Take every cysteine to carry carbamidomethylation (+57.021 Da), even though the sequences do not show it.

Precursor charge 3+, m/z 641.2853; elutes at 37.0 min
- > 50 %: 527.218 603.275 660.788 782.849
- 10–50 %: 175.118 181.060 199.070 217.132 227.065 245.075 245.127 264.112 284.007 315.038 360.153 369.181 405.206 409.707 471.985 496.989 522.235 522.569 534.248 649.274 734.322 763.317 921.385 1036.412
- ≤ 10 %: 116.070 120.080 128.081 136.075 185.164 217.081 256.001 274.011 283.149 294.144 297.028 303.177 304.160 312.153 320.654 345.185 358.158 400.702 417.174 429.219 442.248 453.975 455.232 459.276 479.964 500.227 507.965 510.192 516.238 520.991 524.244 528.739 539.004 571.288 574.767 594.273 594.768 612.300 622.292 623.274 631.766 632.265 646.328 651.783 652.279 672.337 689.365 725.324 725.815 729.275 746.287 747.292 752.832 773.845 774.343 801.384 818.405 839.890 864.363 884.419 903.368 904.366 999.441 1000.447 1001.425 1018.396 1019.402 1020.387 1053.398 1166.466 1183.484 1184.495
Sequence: EDIPFDGTNDETERQR - 0.99
Elemental formula: C78H120N24O33
Theoretical neutral mass: 1920.8450 Da
Matched intensity: 55%
From protein: RWD domain-containing protein 2B (RWDD2B, P57060)
Position in protein: 257-272
Organism: Homo sapiens
Order not fixed by the main ion series: E1-D2, N9-D10, T12-E13
Identified fragments: immonium F at 120.080 | y1 at 175.118 | a2 at 217.081 | internal PF-CO at 217.132 | b2-H2O at 227.065 | b2 at 245.075 | internal PF at 245.127 | y2 at 303.177 | y5++ at 345.185 | b3 at 358.158 | internal PFD at 360.153 | y6-H2O++ at 400.702 | y6++ at 409.707 | internal PFDG at 417.174 | y3-NH3 at 442.248 | y3 at 459.276 | internal ETER at 516.238 | y13+++ at 522.235 | y13+++ 13C at 522.569 | y8++ at 524.244 | y4-NH3 at 571.288 | y9++ at 574.767 | y10-H2O++ at 594.273 | y10-NH3++ at 594.768 | y10++ at 603.275 | internal PFDGTN at 632.265 | y11-H2O++ at 651.783 | y11-NH3++ at 652.279 | y11++ at 660.788 | y5-NH3 at 672.337 | y5 at 689.365 | y12-H2O++ at 725.324 | y12-NH3++ at 725.815 | y12++ at 734.322 | y13-H2O++ at 773.845 | y13-NH3++ at 774.343 | y13++ at 782.849 | y6-NH3 at 801.384 | y6 at 818.405

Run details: Organism(s): Homo sapiens. Digestion enzyme: trypsin. Fragmentation by HCD.